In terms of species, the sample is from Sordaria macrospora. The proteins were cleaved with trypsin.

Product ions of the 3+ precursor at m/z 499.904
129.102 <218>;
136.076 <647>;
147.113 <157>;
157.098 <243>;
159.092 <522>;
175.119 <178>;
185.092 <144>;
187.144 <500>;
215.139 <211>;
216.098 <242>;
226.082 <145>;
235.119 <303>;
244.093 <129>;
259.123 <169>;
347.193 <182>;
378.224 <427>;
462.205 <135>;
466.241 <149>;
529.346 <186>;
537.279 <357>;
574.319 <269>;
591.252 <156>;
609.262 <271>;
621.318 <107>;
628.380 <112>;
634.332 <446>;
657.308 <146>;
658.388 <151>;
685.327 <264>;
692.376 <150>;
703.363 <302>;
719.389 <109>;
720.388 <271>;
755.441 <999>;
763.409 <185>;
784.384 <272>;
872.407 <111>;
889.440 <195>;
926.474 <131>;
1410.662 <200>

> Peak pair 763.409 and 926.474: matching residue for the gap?
Difference 163.065, in line with tyrosine (Y) (residue mass 163.063).

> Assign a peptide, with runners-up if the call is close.
SPSDGQYAELM[Oxidation]KR (good, 90%)

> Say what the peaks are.
136.076  Y immonium
157.098  a2
175.119  y1
185.092  b2
628.380  y5-CH4SO
657.308  y11++
692.376  y5
763.409  y6
926.474  y7
1410.662  y12
Probably mixed in: HPGSTEWENLAEK/3 at m/z 499.90, with y1 147.113, b2 235.119, y3 347.193, y5 574.319, b6 609.262, y6 703.363, y7 889.440